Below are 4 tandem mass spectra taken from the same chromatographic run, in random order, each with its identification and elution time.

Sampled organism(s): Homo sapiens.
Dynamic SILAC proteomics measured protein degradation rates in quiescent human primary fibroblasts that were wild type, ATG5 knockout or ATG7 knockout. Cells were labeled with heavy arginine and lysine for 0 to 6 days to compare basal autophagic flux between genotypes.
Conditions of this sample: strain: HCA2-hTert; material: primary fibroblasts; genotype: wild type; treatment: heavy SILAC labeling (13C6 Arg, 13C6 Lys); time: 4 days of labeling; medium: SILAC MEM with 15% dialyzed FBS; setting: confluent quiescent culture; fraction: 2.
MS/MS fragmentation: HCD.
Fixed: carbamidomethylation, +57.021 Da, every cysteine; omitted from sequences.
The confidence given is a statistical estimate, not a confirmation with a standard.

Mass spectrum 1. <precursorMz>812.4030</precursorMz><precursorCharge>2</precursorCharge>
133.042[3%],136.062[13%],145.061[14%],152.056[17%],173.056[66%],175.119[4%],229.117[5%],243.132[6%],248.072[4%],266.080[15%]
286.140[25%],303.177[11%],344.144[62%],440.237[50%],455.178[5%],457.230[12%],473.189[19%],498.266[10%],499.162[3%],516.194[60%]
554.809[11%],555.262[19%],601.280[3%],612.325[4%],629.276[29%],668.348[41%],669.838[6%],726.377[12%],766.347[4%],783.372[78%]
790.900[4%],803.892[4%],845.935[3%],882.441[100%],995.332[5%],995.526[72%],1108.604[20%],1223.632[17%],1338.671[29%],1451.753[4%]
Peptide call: [Carbamyl]-ELDDLLVDLDHQR, probability 99%
Fragment matches: [(882.441, "y7"), (783.372, "y6"), (995.526, "y8"), (173.056, "b1"), (344.144, "internal LDD"), (516.194, "b4"), (440.237, "y3"), (668.348, "y5"), (629.276, "b5"), (1338.671, "y11"), (286.140, "b2"), (1108.604, "y9"), (555.262, "y4"), (1223.632, "y10"), (145.061, "a1"), (457.230, "internal LDDL"), (726.377, "y12²⁺"), (554.809, "y9²⁺"), (303.177, "y2"), (498.266, "y8²⁺"), (669.838, "y11²⁺"), (229.117, "internal LD"), (803.892, "precursor-NH3²⁺"), (1451.753, "y12"), (175.119, "y1"), (612.325, "y10²⁺"), (766.347, "y6-NH3"), (601.280, "a5")]
Eluted at 75.5 min

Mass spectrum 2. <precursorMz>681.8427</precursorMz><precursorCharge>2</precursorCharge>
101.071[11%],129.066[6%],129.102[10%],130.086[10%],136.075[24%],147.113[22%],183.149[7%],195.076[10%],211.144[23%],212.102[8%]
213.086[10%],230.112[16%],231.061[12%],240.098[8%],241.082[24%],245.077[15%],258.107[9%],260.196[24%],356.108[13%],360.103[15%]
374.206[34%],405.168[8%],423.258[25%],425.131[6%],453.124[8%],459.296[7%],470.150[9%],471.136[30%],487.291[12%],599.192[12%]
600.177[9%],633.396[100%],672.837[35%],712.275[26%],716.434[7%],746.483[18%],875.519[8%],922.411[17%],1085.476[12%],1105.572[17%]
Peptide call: QEDDEIPLYLK, probability 99%
Fragment matches: [(633.396, "y5"), (672.837, "precursor-H2O²⁺"), (374.206, "internal PLY"), (471.136, "b4-NH3"), (712.275, "b6-H2O"), (423.258, "y3"), (260.196, "y2"), (241.082, "b2-NH3"), (136.075, "imm Y"), (211.144, "internal IP"), (147.113, "y1"), (746.483, "y6"), (1105.572, "y9"), (922.411, "b8-H2O"), (230.112, "a2"), (245.077, "internal ED"), (360.103, "internal EDD"), (356.108, "b3-NH3"), (487.291, "internal IPLY"), (231.061, "internal DD"), (599.192, "b5-H2O"), (1085.476, "b9-H2O"), (101.071, "a1"), (129.102, "y1-H2O"), (130.086, "y1-NH3"), (470.150, "b4-H2O"), (600.177, "b5-NH3"), (258.107, "b2"), (240.098, "b2-H2O"), (875.519, "y7"), (183.149, "internal IP-CO")]
Eluted at 56.7 min

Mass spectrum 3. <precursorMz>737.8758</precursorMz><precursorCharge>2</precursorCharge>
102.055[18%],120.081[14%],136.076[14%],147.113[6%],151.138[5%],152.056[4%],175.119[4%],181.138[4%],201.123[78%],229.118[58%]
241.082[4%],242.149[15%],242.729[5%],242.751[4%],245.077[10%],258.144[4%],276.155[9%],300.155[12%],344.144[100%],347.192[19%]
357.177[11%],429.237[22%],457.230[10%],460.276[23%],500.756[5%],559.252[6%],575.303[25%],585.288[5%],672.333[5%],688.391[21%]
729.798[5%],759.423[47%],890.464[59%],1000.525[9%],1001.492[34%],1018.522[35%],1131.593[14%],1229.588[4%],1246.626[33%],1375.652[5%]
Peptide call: VEDIQMAIDLAEK, probability 99%
Fragment matches: [(344.144, "b3"), (201.123, "a2"), (890.464, "y8"), (229.118, "b2"), (759.423, "y7"), (1018.522, "y9"), (1001.492, "y9-NH3"), (1246.626, "y11"), (575.303, "y5"), (460.276, "y4"), (429.237, "a4"), (688.391, "y6"), (347.192, "y3"), (102.055, "imm E"), (242.149, "internal IQ"), (300.155, "internal AID"), (357.177, "internal DIQ"), (245.077, "internal ED"), (457.230, "b4"), (276.155, "y2"), (147.113, "y1"), (500.756, "y9-H2O²⁺"), (585.288, "b5"), (258.144, "y2-H2O")]
Eluted at 62.7 min

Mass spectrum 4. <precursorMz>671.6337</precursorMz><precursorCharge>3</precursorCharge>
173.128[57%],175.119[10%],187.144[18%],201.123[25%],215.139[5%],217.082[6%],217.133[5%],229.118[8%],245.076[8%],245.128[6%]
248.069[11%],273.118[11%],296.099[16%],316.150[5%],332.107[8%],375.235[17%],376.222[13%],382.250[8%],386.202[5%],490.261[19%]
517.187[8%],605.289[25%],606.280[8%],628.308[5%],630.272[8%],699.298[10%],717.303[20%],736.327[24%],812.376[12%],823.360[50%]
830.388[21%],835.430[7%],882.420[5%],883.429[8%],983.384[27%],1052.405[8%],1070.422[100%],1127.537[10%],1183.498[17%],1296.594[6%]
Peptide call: TVDESGQLISCSMDDTVR, probability 99%
Fragment matches: [(1070.422, "y9"), (173.128, "a2"), (823.360, "y7"), (983.384, "y8"), (605.289, "y5"), (201.123, "b2"), (736.327, "y6"), (830.388, "b8"), (717.303, "b7"), (490.261, "y4"), (1183.498, "y10"), (375.235, "y3"), (812.376, "b8-H2O"), (248.069, "internal SC"), (273.118, "internal SGQ"), (175.119, "y1"), (699.298, "b7-H2O"), (245.076, "internal DE"), (1052.405, "y9-H2O"), (332.107, "internal DES"), (1296.594, "y11"), (217.082, "internal ES"), (316.150, "b3"), (386.202, "internal SGQL")]
Eluted at 51.9 min